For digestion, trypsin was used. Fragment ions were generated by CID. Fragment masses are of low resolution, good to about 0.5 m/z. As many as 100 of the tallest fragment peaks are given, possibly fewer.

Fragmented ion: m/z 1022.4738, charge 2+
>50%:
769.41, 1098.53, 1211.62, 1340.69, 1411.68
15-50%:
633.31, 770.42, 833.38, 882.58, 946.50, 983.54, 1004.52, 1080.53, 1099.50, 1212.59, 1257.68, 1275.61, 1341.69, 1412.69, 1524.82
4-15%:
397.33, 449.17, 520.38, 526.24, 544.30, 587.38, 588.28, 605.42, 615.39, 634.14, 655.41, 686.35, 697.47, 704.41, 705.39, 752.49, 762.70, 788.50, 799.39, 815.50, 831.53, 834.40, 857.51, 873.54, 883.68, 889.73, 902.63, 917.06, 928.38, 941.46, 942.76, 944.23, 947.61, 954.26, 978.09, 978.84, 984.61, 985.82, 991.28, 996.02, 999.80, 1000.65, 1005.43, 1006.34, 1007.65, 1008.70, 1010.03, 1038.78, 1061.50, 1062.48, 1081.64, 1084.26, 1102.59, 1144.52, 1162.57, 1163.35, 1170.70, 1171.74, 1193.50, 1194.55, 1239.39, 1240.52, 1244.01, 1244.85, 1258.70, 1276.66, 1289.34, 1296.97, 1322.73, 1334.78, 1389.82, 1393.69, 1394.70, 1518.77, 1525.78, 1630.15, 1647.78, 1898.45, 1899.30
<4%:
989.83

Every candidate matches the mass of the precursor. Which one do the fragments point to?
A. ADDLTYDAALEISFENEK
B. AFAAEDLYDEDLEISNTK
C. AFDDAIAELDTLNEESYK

C: AFDDAIAELDTLNEESYK. Match counts for b and y ions: 3 for A, 5 for B and 24 for C.

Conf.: very high
Interpreted peaks: 397.33 is y3 | 526.24 is y4 | 655.41 is y5 | 769.41 is y6 | 882.58 is y7 | 983.54 is y8 | 1098.53 is y9 | 1211.62 is y10 | 1340.69 is y11 | 1411.68 is y12 | 1524.82 is y13 | 449.17 is b4 | 520.38 is b5 | 633.31 is b6 | 704.41 is b7 | 833.38 is b8 | 946.50 is b9 | 1061.50 is b10 | 1162.57 is b11 | 1275.61 is b12 | 1389.82 is b13 | 1518.77 is b14 | 1647.78 is b15 | 1080.53 is y9-H2O | 1194.55 is y10-NH3 | 1322.73 is y11-H2O | 1393.69 is y12-H2O | 1394.70 is y12-NH3 | 615.39 is b6-H2O | 686.35 is b7-H2O | 815.50 is b8-H2O | 1144.52 is b11-H2O | 1257.68 is b12-H2O | 605.42 is a6 | 634.14 is b6 M+1 | 705.39 is b7 M+1 | 770.42 is y6 M+1 | 834.40 is b8 M+1 | 883.68 is y7 M+1 | 947.61 is b9 M+1 | 984.61 is y8 M+1 | 1062.48 is b10 M+1 | 1081.64 is y9-H2O M+1 | 1099.50 is y9 M+1 | 1212.59 is y10 M+1 | 1258.70 is b12-H2O M+1 | 1276.66 is b12 M+1 | 1341.69 is y11 M+1 | 1412.69 is y12 M+1 | 1525.78 is y13 M+1